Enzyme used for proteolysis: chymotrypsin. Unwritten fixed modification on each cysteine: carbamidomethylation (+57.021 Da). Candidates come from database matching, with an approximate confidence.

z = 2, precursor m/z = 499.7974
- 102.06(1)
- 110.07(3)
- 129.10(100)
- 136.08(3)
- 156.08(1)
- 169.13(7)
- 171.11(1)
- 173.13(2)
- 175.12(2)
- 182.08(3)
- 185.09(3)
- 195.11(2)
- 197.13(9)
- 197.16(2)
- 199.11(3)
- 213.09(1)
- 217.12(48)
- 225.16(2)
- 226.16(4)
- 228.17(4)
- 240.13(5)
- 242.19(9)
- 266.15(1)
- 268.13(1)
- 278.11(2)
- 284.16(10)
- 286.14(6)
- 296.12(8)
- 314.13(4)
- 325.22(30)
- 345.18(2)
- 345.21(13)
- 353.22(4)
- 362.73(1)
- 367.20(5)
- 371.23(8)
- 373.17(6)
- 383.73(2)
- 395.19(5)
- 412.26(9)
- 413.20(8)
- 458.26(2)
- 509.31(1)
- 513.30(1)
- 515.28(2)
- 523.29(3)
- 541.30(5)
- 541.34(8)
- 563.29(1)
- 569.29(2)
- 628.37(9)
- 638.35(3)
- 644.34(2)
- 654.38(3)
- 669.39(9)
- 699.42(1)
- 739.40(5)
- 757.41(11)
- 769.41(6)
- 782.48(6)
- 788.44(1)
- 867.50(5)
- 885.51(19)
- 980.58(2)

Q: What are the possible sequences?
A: IKESPVKPT (prob. 99%)

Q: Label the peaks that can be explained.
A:
y(2) +PT: 217.12
y(3) +K: 345.21
y(5) +PV: 541.34
y(6) +S: 628.37
y(7) +E: 757.41
y(8) +K: 885.51
b(2) +IK: 242.19
b(3) +E: 371.23
b(4) +S: 458.26
b(6) +PV: 654.38
b(7) +K: 782.48
y(1)-H2O: 102.06
y(2)-H2O: 199.11
y(7)-H2O: 739.40
y(8)-H2O: 867.50
b(2)-NH3: 225.16
b(3)-H2O: 353.22
internal-SPV-H2O: 266.15
internal-SPV: 284.16
internal-ESP-H2O: 296.12
internal-ESP: 314.13
internal-PVK: 325.22
internal-KES: 345.18
internal-SPVK: 412.26
internal-ESPV: 413.20

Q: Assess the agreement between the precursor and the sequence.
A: Calc. m/z 499.7977, error -0.5 ppm.

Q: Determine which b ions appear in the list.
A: b2, b3, b4, b6 and b7.

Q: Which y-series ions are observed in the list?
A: y2, y3, y5, y6, y7 and y8.

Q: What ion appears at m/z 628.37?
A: The peak at m/z 628.37 comes from y(6), that is, the last 6 residues (SPVKPT), charge 1+.